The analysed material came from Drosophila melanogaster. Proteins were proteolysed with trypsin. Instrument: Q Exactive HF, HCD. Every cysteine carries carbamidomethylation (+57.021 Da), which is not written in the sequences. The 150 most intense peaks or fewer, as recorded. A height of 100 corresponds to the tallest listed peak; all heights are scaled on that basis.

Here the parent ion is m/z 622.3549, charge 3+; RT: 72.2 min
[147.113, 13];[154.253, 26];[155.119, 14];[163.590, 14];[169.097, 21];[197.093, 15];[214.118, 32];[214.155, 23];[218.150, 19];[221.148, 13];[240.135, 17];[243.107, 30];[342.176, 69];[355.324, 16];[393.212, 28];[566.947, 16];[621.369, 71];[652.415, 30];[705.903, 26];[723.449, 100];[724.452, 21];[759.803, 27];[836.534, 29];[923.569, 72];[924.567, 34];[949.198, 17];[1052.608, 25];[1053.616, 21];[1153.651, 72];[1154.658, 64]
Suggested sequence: VNQIGTVTESIAAHLLAK [99%]
Elemental formula: C82H141N23O26 | Theoretical neutral mass: 1864.0418 Da | Precursor error: +0.6 ppm | Matched intensity: 69% | Backbone bonds with an ion: 11 of 17 | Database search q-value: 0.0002 | Protein match: Enolase (Eno, P15007) | Residues whose order the peaks leave open: V1-N2, G5-V7, A13-L16
Fragment annotation:
y1: 147.11
y2: 218.15
y6: 652.42
y7: 723.45
y8: 836.53
y9: 923.57
y10: 1052.61
y11: 1153.65
y14^2: 705.90
b2: 214.12
b3: 342.18
b2-NH3: 197.09
int NQ: 243.11
y7 iso1: 724.45
y9 iso1: 924.57
y10 iso1: 1053.62
y11 iso1: 1154.66